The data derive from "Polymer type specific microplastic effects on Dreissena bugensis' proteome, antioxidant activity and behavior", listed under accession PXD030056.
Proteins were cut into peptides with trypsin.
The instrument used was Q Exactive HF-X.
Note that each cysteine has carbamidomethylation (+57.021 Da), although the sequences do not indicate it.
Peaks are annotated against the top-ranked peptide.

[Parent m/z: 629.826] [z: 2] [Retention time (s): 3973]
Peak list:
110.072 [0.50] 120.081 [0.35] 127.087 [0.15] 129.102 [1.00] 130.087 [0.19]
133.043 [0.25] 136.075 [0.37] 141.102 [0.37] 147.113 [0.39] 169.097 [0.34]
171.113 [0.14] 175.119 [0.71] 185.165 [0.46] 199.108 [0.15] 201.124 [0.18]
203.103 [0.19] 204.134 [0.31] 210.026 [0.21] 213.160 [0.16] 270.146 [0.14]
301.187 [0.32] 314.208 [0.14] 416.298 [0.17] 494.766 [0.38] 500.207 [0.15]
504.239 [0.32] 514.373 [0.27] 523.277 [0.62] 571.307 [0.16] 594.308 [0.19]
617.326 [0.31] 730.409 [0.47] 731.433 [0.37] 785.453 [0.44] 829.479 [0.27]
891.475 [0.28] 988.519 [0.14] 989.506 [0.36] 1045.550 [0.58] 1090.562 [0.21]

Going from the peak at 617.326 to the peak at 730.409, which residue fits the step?
That is a gap of 113.083, so it matches leucine or isoleucine (L/I) (residue mass 113.084).

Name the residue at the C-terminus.
Residue: lysine (K).

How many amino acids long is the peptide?
Its length is 12 residues.

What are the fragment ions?
m/z 147.11: y1
m/z 204.13: y2
m/z 504.24: y5
m/z 617.33: y6
m/z 730.41: y7
m/z 829.48: y8
m/z 989.51: y9
m/z 1090.56: y10
m/z 594.31: y11++
m/z 169.10: b2
m/z 270.15: b3
m/z 129.10: y1-H2O
m/z 130.09: y1-NH3
m/z 141.10: a2
m/z 133.04: C(cam) immonium

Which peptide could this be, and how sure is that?
APTCVLINADGK (0.99)